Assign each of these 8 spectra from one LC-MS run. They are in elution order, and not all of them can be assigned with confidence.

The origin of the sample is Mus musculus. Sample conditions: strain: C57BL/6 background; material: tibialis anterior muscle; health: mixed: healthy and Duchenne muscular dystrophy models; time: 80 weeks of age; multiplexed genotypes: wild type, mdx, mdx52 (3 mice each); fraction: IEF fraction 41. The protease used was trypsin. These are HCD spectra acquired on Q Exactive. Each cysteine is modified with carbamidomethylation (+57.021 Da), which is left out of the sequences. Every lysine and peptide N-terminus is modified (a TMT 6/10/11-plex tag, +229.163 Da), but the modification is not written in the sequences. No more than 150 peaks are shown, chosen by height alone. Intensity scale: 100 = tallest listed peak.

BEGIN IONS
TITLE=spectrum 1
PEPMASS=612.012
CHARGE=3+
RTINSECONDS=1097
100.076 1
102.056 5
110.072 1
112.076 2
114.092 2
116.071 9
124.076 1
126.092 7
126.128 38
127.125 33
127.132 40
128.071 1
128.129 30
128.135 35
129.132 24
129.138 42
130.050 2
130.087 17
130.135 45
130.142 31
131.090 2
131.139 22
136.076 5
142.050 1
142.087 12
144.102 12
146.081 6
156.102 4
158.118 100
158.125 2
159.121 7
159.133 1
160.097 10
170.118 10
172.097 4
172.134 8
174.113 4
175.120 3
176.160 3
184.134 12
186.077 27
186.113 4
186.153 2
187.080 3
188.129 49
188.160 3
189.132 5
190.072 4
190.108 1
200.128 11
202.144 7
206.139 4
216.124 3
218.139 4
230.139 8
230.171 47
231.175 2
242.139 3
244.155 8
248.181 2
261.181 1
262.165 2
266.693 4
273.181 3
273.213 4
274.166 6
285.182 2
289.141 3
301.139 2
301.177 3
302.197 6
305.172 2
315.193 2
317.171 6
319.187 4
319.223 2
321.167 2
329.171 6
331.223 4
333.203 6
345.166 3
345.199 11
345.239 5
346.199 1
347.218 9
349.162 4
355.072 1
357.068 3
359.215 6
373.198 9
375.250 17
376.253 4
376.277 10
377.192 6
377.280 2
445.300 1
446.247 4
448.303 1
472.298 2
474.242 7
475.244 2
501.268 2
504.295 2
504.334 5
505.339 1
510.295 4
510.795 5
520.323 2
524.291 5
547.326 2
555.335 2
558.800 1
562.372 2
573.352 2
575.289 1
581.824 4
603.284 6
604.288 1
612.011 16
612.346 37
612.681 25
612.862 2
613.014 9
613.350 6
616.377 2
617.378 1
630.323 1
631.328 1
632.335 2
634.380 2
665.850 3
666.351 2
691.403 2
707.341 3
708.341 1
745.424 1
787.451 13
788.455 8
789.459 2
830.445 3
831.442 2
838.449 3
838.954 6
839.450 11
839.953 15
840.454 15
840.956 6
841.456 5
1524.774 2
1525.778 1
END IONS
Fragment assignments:
y1 +K	376.277
y2 +Q	504.334
y5 +PGE	787.451
y7++ +SK	616.377
y9++ +EE	745.424
b1 +D	345.199
b2 +E	474.242
b3 +E	603.284
b5++ +SK	524.291
b8++ +PGE	665.850
y2-NH3++	244.155
a2	446.247
a3	575.289
precursor+++	612.011
imm E	102.056
whole tag	230.171
reporter ion	126.128
reporter ion	127.125
reporter ion	127.132
reporter ion	128.129
reporter ion	128.135
reporter ion	129.132
reporter ion	129.138
reporter ion	130.135
reporter ion	130.142
reporter ion	131.139
whole tag isotope	231.175
b1 isotope	346.199
y1 isotope	377.280
b2 isotope	475.244
y2 isotope	505.339
b3 isotope	604.288
b8++ isotope	666.351
y5 isotope	788.455
y5 2nd isotope	789.459
Sequence: DEESKPGEQK (probable)
Molecular formula: C70[13C]12H135N16[15N]3O27; Matched intensity: 41%; Residues the ladder does not order: S4-K5, P6-E8

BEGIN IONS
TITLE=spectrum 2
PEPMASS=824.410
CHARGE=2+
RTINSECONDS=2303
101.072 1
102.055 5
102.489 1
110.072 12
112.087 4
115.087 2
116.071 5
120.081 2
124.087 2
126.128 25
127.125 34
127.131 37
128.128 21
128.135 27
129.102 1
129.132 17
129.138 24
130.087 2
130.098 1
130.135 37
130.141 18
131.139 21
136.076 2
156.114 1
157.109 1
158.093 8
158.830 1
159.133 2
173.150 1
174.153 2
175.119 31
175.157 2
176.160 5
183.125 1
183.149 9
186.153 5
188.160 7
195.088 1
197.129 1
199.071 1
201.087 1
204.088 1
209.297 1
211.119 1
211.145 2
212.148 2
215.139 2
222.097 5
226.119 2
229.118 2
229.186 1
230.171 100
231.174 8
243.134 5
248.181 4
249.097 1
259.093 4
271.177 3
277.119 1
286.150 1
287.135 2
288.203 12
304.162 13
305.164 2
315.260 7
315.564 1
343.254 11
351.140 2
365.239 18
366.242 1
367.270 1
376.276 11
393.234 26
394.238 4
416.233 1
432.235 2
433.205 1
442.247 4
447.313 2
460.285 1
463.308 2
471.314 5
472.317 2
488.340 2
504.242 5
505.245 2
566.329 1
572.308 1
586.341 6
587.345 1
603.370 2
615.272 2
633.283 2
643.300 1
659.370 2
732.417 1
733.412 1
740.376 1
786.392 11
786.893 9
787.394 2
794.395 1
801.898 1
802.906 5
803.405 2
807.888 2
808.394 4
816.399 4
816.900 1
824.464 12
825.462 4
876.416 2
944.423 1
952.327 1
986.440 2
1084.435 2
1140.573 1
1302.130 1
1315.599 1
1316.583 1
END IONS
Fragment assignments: -
Sequence: not identified

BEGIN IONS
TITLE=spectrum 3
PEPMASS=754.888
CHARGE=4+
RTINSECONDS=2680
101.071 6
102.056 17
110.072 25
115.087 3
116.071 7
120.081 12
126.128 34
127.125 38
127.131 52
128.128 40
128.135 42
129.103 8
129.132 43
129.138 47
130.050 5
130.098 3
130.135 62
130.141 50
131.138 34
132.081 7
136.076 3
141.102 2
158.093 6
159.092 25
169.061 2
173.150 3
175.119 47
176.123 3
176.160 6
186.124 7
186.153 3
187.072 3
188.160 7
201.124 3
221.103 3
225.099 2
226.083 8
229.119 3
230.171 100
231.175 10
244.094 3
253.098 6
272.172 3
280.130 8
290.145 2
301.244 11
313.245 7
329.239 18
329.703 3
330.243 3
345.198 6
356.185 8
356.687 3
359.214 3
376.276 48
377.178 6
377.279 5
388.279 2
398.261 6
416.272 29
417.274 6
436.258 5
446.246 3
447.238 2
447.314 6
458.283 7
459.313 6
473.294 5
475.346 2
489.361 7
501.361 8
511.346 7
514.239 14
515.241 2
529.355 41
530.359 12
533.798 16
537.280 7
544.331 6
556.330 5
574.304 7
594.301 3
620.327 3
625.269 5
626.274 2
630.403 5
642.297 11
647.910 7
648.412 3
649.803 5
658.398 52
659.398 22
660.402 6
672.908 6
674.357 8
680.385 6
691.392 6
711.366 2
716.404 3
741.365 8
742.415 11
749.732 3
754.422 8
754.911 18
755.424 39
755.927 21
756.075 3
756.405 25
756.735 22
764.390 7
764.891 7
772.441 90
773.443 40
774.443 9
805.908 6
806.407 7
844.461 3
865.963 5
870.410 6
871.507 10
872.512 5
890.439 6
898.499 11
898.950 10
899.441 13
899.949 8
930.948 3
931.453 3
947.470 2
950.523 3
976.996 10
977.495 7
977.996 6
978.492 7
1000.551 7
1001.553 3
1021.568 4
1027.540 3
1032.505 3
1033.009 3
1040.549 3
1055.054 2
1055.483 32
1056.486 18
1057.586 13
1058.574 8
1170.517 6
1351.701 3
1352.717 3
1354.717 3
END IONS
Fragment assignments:
y1 +R	175.119
y2 +D	290.145
y3 +S	377.178
y4 +H	514.239
y5 +Q	642.297
y6 +V	741.365
y7 +E	870.410
y9 +GQ	1055.483
y10 +D	1170.517
y11++ +K	764.390
y13++ +WM(ox)	930.948
b1 +V	329.239
b2 +S	416.272
b3 +L	529.355
b4 +E	658.398
b5 +N	772.441
b6 +V	871.507
b7 +E	1000.551
y1-NH3	158.093
y5-NH3	625.269
y13-CH4SO++	898.950
b2-H2O	398.261
b3-H2O	511.346
b8-NH3	1040.549
a1	301.244
a2	388.279
a3	501.361
a4	630.403
internal EG-H2O	169.061
internal EG	187.072
internal SL	201.124
internal HS	225.099
internal EN-H2O	226.083
internal VE	229.119
internal EN	244.094
internal KD	473.294
internal M(ox)KD	620.327
internal WM(ox)KD	806.407
imm Q	101.071
imm E	102.056
imm H	110.072
imm W	159.092
whole tag	230.171
reporter ion	126.128
reporter ion	127.125
reporter ion	127.131
reporter ion	128.128
reporter ion	128.135
reporter ion	129.132
reporter ion	129.138
reporter ion	130.135
reporter ion	130.141
reporter ion	131.138
y1 isotope	176.123
whole tag isotope	231.175
b1 isotope	330.243
b2 isotope	417.274
y4 isotope	515.241
b3 isotope	530.359
y5-NH3 isotope	626.274
b4 isotope	659.398
b4 2nd isotope	660.402
y11++ isotope	764.891
b5 isotope	773.443
b5 2nd isotope	774.443
b6 isotope	872.512
y13++ isotope	931.453
b7 isotope	1001.553
y9 isotope	1056.486
Sequence: VSLENVEGVWM(ox)KDGQEVQHSDR (secure)
Molecular formula: C123[13C]8H208N34[15N]2O43S; Matched intensity: 68%; Residues the ladder does not order: G8-V9, W10-M11, G14-Q15

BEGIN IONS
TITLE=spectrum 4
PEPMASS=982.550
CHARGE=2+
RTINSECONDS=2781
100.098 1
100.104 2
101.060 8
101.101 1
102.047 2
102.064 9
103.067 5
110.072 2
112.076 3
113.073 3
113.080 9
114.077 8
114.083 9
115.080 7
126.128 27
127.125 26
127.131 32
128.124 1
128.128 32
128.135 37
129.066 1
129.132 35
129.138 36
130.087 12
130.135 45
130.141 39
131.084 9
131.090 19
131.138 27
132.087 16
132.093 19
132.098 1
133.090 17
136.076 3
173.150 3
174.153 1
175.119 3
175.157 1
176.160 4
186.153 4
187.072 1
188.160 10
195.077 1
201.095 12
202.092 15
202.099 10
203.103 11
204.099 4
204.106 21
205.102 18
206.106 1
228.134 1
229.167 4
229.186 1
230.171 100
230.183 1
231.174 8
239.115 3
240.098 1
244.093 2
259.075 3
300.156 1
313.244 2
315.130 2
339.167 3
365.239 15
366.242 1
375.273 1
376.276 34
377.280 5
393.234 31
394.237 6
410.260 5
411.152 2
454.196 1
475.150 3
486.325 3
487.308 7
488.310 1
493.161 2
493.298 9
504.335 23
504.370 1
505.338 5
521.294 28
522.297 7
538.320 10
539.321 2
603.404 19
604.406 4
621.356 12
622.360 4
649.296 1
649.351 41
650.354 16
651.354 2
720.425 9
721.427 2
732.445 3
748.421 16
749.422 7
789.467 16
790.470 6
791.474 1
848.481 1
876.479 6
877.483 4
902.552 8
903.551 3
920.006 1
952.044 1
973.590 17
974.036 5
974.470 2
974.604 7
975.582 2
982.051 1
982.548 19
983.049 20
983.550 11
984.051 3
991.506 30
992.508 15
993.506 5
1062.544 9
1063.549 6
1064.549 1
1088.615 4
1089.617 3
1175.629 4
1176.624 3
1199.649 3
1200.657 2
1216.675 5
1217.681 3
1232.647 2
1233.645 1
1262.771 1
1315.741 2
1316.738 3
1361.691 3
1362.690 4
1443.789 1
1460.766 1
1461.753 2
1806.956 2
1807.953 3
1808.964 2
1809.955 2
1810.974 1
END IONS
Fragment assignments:
y1 +K	376.276
y2 +Q	504.335
y3 +V	603.404
y4 +E	732.445
y5 +G	789.467
y6 +L	902.552
y7 +A	973.590
y8 +D	1088.615
y9 +Q	1216.675
y10 +V	1315.741
b1 +Y	393.234
b2 +Q	521.294
b3 +Q	649.351
b4 +V	748.421
b5 +Q	876.479
b6 +D	991.506
b7 +A	1062.544
b8 +L	1175.629
b9 +G	1232.647
b10 +E	1361.691
b11 +V	1460.766
y2-H2O	486.325
y2-NH3	487.308
y9-NH3	1199.649
a1	365.239
a2	493.298
a3	621.356
a4	720.425
a5	848.481
precursor-NH3++	974.036
precursor++	982.548
internal DA	187.072
internal QV	228.134
internal QD	244.093
internal DAL	300.156
internal QDA	315.130
imm Y	136.076
whole tag	230.171
reporter ion	126.128
reporter ion	127.125
reporter ion	127.131
reporter ion	128.124
reporter ion	128.128
reporter ion	128.135
reporter ion	129.132
reporter ion	129.138
reporter ion	130.135
reporter ion	130.141
reporter ion	131.138
whole tag isotope	231.174
a1 isotope	366.242
y1 isotope	377.280
b1 isotope	394.237
y2-NH3 isotope	488.310
y2 isotope	505.338
b2 isotope	522.297
y3 isotope	604.406
a3 isotope	622.360
b3 isotope	650.354
b3 2nd isotope	651.354
a4 isotope	721.427
b4 isotope	749.422
y5 isotope	790.470
y5 2nd isotope	791.474
b5 isotope	877.483
y6 isotope	903.551
precursor++ isotope	983.049
precursor++ 2nd isotope	983.550
precursor++ 3rd isotope	984.051
b6 isotope	992.508
b6 2nd isotope	993.506
b7 isotope	1063.549
b7 2nd isotope	1064.549
y8 isotope	1089.617
b8 isotope	1176.624
y9-NH3 isotope	1200.657
y9 isotope	1217.681
b9 isotope	1233.645
y10 isotope	1316.738
b10 isotope	1362.690
Sequence: YQQVQDALGEVQK (secure)
Molecular formula: C81[13C]8H144N20[15N]2O27; Matched intensity: 74%; Residues the ladder does not order: none

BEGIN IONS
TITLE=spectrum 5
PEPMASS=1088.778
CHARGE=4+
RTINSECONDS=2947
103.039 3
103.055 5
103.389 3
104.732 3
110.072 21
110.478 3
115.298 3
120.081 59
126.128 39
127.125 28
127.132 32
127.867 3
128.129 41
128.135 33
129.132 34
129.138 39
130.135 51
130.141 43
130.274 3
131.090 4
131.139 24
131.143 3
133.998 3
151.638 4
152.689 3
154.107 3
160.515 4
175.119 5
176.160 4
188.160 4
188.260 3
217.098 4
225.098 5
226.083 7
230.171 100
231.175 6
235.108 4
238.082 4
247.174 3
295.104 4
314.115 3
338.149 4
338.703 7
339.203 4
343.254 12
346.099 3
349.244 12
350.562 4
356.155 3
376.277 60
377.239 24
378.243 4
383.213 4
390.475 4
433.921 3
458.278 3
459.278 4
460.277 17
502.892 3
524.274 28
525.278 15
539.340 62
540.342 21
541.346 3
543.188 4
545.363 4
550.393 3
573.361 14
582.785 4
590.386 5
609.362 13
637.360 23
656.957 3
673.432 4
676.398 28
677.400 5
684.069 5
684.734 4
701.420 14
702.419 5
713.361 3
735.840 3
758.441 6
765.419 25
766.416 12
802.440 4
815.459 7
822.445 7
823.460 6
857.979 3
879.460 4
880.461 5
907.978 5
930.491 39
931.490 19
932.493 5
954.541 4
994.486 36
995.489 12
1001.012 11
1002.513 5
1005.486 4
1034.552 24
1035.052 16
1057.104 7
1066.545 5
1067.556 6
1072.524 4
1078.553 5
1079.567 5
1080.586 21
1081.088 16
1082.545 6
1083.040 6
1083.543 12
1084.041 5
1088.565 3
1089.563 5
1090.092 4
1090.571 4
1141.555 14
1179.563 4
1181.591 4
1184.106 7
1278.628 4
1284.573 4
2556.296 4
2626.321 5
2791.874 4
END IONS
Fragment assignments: -
Sequence: none found

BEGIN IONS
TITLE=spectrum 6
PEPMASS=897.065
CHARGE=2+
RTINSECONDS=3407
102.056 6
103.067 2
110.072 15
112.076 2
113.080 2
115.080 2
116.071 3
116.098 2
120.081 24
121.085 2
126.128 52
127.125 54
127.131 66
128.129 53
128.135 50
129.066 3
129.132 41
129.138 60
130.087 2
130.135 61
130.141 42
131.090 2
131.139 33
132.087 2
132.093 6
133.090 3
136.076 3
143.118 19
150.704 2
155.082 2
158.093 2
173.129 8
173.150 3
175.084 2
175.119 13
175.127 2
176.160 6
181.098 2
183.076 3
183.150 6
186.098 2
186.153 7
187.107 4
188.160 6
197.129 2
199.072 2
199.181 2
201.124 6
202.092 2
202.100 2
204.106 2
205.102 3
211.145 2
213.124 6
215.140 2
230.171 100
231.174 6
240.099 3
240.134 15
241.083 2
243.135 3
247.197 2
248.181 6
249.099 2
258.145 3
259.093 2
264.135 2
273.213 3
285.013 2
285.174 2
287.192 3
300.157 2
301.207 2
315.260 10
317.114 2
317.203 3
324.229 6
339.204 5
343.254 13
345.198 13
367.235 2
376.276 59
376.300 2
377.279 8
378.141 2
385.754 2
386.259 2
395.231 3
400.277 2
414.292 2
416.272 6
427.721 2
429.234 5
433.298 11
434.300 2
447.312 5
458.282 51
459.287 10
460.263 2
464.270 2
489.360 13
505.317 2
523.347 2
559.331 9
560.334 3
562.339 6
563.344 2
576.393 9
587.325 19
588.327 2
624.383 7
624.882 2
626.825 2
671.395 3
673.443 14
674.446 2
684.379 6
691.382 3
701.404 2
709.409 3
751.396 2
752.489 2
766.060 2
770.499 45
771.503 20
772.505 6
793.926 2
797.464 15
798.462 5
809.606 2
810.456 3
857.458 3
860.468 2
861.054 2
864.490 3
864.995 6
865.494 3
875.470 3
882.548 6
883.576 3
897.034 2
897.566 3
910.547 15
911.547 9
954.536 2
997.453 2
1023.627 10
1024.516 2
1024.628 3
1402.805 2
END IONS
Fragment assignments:
y1 +K	376.276
y2 +I	489.360
y3 +S	576.393
y4 +P	673.443
y5 +P	770.499
y6 +L	883.576
b1 +I	343.254
b2 +D	458.282
b3 +E	587.325
b4 +P	684.379
b5 +I	797.464
b6 +L	910.547
b7 +L	1023.627
y5-H2O	752.489
a1	315.260
a3	559.331
a6	882.548
internal PIL	324.229
internal LPPS	395.231
imm E	102.056
whole tag	230.171
reporter ion	126.128
reporter ion	127.125
reporter ion	127.131
reporter ion	128.129
reporter ion	128.135
reporter ion	129.132
reporter ion	129.138
reporter ion	130.135
reporter ion	130.141
reporter ion	131.139
whole tag isotope	231.174
y1 isotope	377.279
b2 isotope	459.287
a3 isotope	560.334
b3 isotope	588.327
y4 isotope	674.446
y5 isotope	771.503
y5 2nd isotope	772.505
b5 isotope	798.462
b6 isotope	911.547
b7 isotope	1024.628
Sequence: IDEPILLPPSIK (secure)
Molecular formula: C79[13C]8H147N15[15N]2O22; Matched intensity: 71%; Residues the ladder does not order: none

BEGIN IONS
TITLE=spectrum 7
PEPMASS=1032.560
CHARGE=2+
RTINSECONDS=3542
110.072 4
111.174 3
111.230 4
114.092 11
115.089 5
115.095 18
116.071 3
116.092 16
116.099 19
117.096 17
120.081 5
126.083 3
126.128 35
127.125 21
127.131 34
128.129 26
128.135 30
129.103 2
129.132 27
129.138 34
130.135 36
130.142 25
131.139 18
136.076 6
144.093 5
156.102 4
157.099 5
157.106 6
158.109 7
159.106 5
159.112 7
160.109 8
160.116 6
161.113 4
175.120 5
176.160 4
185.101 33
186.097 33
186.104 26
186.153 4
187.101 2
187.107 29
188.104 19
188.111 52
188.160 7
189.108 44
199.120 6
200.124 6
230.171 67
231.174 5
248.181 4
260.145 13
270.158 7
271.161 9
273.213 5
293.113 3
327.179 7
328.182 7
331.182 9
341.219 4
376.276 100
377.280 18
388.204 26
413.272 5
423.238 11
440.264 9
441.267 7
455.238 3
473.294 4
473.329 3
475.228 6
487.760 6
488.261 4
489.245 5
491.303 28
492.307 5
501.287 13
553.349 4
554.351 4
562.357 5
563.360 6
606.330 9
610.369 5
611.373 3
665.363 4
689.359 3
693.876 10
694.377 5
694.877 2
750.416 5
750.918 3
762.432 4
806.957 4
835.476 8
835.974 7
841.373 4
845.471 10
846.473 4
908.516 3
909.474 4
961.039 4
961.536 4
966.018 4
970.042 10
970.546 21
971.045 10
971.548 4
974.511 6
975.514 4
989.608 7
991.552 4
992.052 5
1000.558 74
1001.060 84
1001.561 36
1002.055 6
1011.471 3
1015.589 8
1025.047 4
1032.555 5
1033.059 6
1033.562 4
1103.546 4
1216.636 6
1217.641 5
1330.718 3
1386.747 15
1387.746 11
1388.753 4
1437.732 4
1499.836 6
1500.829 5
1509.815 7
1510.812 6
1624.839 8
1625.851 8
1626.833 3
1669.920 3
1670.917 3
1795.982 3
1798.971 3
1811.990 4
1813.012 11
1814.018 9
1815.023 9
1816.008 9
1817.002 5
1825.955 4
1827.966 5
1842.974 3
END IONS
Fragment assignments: -
Sequence: not identified

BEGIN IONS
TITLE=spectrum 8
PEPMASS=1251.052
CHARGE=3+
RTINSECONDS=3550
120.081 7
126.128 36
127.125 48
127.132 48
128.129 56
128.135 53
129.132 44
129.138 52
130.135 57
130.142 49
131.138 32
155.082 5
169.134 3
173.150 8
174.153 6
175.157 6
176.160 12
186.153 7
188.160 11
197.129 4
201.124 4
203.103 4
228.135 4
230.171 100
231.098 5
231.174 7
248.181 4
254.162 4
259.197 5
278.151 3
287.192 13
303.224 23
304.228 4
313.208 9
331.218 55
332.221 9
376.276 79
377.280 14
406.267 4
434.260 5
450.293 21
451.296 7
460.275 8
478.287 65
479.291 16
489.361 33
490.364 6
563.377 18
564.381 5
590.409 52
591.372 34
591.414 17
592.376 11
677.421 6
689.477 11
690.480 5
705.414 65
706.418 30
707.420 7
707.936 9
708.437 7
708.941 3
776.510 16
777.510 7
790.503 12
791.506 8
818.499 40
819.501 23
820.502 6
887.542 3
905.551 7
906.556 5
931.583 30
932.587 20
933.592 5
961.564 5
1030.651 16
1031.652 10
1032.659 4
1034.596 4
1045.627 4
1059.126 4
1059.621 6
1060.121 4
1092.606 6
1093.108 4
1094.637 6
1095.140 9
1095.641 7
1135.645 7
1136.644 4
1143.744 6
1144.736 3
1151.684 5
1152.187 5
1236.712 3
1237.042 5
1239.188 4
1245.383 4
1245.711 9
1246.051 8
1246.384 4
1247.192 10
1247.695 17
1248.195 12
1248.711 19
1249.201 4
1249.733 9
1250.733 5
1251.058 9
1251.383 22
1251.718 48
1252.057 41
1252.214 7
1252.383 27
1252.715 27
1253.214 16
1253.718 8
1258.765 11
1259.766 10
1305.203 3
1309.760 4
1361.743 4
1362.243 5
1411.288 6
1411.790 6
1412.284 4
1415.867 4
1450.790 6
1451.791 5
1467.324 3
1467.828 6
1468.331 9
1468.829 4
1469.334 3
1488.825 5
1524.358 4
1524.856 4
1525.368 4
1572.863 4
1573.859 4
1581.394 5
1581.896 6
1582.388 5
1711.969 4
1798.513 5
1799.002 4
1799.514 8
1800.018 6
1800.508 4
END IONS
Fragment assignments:
y1 +K	376.276
y2 +L	489.361
y3 +T	590.409
y4 +V	689.477
y5 +S	776.510
y6 +E	905.551
y7 +E	1034.596
y8 +T	1135.645
y11 +SDI	1450.790
y22++	1247.192
y26++	1467.324
b1 +T	331.218
b2 +F	478.287
b3 +I	591.372
b4 +N	705.414
b5 +I	818.499
b6 +I	931.583
b7 +V	1030.651
b8 +L	1143.744
b9 +D	1258.765
b10++ +R	707.936
b18++	1059.126
b19++ +A	1094.637
y3-NH3++	287.192
y6-H2O	887.542
b2-H2O	460.275
b28-NH3++	1572.863
a1	303.224
a2	450.293
a3	563.377
a4	677.421
a5	790.503
precursor-NH3+++	1245.383
precursor+++	1251.058
internal PG	155.082
internal PV-CO	169.134
internal PV	197.129
internal IS	201.124
internal TE-CO	203.103
internal IN	228.135
internal TE	231.098
internal RP	254.162
imm F	120.081
whole tag	230.171
reporter ion	126.128
reporter ion	127.125
reporter ion	127.132
reporter ion	128.129
reporter ion	128.135
reporter ion	129.132
reporter ion	129.138
reporter ion	130.135
reporter ion	130.142
reporter ion	131.138
whole tag isotope	231.174
a1 isotope	304.228
b1 isotope	332.221
y1 isotope	377.280
a2 isotope	451.296
b2 isotope	479.291
y2 isotope	490.364
a3 isotope	564.381
y3 isotope	591.414
b3 isotope	592.376
y4 isotope	690.480
b4 isotope	706.418
b4 2nd isotope	707.420
b10++ isotope	708.437
b10++ 2nd isotope	708.941
y5 isotope	777.510
a5 isotope	791.506
b5 isotope	819.501
b5 2nd isotope	820.502
y6 isotope	906.556
b6 isotope	932.587
b6 2nd isotope	933.592
b7 isotope	1031.652
b7 2nd isotope	1032.659
b18++ isotope	1059.621
b18++ 2nd isotope	1060.121
b19++ isotope	1095.140
b19++ 2nd isotope	1095.641
y8 isotope	1136.644
precursor-NH3+++ isotope	1245.711
precursor-NH3+++ 2nd isotope	1246.051
precursor-NH3+++ 3rd isotope	1246.384
y22++ isotope	1247.695
y22++ 2nd isotope	1248.195
precursor+++ isotope	1251.383
precursor+++ 2nd isotope	1251.718
precursor+++ 3rd isotope	1252.057
b9 isotope	1259.766
y11 isotope	1451.791
y26++ isotope	1467.828
y26++ 2nd isotope	1468.331
y26++ 3rd isotope	1468.829
Sequence: TFINIIVLDRPGPPTGPVAISDITEESVTLK (secure)
Molecular formula: C165[13C]8H286N38[15N]2O51; Matched intensity: 83%; Residues the ladder does not order: P11-V18, S21-I23